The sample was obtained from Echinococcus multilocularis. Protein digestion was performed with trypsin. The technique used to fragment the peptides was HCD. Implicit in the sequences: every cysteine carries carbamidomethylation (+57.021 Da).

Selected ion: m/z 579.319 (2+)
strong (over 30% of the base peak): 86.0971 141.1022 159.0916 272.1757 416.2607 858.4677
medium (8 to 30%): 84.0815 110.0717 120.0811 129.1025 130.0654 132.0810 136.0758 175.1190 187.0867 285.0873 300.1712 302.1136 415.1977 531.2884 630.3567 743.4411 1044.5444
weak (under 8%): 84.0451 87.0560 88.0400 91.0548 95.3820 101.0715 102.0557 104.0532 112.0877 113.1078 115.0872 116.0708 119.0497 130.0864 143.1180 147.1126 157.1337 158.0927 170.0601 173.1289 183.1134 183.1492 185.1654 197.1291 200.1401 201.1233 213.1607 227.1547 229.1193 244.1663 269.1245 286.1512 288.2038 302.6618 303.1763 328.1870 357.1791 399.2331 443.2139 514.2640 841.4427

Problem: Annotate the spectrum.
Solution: y1 (175.1190), y2 (303.1763), y3 (416.2607), y4 (531.2884), y5 (630.3567), y6 (743.4411), y7 (858.4677), y8 (1044.5444), b2 (300.1712), b3 (415.1977), y1-NH3 (158.0927), y2-NH3 (286.1512), y3-NH3 (399.2331), y4-NH3 (514.2640), y7-NH3 (841.4427), a2 (272.1757), LV-CO internal (185.1654), DL-CO internal (201.1233), LV internal (213.1607), DL internal (229.1193), WD internal (302.1136), DLV internal (328.1870), DLQ internal (357.1791), DLVD internal (443.2139), Imm-Q-NH3 (84.0451), Imm-L/I (86.0971), Imm-D (88.0400), Imm-Q (101.0715), Imm-R-NH3 (112.0877), Imm-W (159.0916)

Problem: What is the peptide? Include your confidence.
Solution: IWDLVDLQR
Posterior probability: 99%

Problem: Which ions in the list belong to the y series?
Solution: y1, y2, y3, y4, y5, y6, y7 and y8.

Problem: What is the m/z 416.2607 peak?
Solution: The ion at m/z 416.2607 is y3, corresponding to the last 3 residues (LQR), charge 1+.

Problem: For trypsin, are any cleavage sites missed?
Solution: Count: 0.

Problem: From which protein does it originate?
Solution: Epidermal growth factor receptor substrate (A0A068Y125), residues 198 to 206.